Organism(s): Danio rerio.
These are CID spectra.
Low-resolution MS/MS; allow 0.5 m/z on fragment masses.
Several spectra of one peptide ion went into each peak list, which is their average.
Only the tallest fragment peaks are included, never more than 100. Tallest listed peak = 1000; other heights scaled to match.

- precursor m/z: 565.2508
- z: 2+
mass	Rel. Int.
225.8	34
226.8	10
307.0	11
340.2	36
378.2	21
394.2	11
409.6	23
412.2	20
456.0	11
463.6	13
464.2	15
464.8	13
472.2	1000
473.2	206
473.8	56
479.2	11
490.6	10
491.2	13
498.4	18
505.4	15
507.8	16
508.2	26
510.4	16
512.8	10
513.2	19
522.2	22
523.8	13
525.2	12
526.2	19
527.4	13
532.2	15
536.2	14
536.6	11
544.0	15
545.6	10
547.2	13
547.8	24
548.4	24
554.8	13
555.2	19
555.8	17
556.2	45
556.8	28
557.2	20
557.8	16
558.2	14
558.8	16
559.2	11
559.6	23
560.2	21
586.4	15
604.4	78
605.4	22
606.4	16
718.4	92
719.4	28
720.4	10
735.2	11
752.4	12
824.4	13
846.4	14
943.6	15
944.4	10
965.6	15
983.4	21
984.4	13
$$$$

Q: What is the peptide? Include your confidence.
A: DAPQNPEAC(+57.02)K - very high

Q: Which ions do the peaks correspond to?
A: y3 = 378.2, y8^2 = 472.2, b5-H2O = 508.2, prec-H2O^2 = 556.2, y5 = 604.4, y6 = 718.4, y6 M+1 = 719.4, b9 = 983.4, b9 M+1 = 984.4

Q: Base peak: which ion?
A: The ion observed at m/z 472.2 is y8^2. It represents the last 8 residues (PQNPEACK), charge 2+.

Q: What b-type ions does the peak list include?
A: b9.